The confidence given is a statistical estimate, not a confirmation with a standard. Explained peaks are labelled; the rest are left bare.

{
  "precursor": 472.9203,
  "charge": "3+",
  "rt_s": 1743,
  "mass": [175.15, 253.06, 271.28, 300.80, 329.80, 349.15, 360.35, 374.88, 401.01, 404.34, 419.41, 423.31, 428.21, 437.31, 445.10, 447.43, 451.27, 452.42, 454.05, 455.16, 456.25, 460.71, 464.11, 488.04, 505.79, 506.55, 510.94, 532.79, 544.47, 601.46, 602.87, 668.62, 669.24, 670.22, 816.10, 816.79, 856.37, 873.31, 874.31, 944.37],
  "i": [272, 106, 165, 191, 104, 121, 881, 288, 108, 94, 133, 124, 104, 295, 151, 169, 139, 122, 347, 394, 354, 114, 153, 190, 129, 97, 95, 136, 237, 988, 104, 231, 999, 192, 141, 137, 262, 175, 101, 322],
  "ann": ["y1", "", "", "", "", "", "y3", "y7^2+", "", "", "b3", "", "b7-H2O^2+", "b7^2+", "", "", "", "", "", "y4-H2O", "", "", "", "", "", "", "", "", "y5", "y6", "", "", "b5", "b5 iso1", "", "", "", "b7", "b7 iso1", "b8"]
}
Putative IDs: {"RDFSYFGALGKR": "99%"}
Chemical formula: C65H97N19O17
Calculated monoisotopic mass: 1415.7310 Da
Intensity explained: 57%
Backbone bonds with an ion: 7 of 11
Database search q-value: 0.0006
From protein: Redox-sensing transcriptional repressor Rex (rex, A0A2T5I8B5)
Position in protein: 50-61
Residues the ladder does not order: R1-F3, S4-Y5, G10-K11

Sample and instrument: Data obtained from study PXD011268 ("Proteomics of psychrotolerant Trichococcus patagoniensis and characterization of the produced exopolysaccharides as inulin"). The material is from Trichococcus patagoniensis. Sample conditions: strain: DSM 18806T; material: cells; treatment: growth at 0 °C; extract: French press lysate, in-gel tryptic digest; fraction: gel slice d. Proteolysis: trypsin. Precursors were fragmented using CID; instrument: LTQ Orbitrap. Expect fragment mass errors of up to 0.5 m/z.